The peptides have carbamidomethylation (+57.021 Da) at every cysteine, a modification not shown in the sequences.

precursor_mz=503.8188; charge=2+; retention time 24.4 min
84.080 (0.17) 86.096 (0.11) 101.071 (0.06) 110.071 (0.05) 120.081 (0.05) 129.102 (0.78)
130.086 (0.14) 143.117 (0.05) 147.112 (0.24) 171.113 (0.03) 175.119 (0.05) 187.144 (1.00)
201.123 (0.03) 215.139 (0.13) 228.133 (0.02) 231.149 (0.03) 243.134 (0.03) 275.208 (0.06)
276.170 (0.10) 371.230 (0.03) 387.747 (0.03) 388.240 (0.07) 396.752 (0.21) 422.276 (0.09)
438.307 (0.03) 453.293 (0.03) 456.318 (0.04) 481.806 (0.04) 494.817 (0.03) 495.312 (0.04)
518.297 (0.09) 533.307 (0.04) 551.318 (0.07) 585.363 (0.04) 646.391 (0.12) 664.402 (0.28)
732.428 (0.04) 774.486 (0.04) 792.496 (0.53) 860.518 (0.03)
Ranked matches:
1. TIKLEFKK	99%
Chemical formula: C48H83N11O12
Calculated monoisotopic mass: 1005.6223 Da
Mass error: +0.8 ppm
Intensity explained: 92%
Protein's organism: Prevotella intermedia
Measured neutral mass: 1005.623 Da
Residues whose order the peaks leave open: none
Explained peaks: 84.080: imm K-NH3; 86.096: imm L/I; 120.081: imm F; 129.102: y1-H2O+; 130.086: y1-NH3+; 147.112: y1+; 187.144: a2+; 215.139: b2+; 243.134: internal-LE; 275.208: y2+; 276.170: internal-FK; 371.230: internal-KLE; 387.747: y6-H2O++; 388.240: y6-NH3++; 396.752: y6++; 422.276: y3+; 438.307: b4-H2O+; 453.293: y7++; 456.318: b4+; 494.817: prec-H2O++; 518.297: internal-KLEF; 533.307: y4-H2O+; 551.318: y4+; 585.363: b5+; 646.391: y5-H2O+; 664.402: y5+; 732.428: b6+; 774.486: y6-H2O+; 792.496: y6+; 860.518: b7+

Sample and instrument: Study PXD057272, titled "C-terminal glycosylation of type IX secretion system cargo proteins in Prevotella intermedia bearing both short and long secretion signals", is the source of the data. Sampled organism(s): Prevotella intermedia ATCC 25611 = DSM 20706. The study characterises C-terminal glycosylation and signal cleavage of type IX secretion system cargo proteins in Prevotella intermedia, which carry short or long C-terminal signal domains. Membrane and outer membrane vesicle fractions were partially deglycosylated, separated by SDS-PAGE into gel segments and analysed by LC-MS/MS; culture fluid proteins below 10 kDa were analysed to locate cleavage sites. Recorded for this sample: strain: ATCC 25611; medium: brain-heart infusion and tryptic soy broth with hemin, vitamin K and cysteine; time: 24 h growth. Protease: trypsin. Spectra from Orbitrap Fusion Lumos.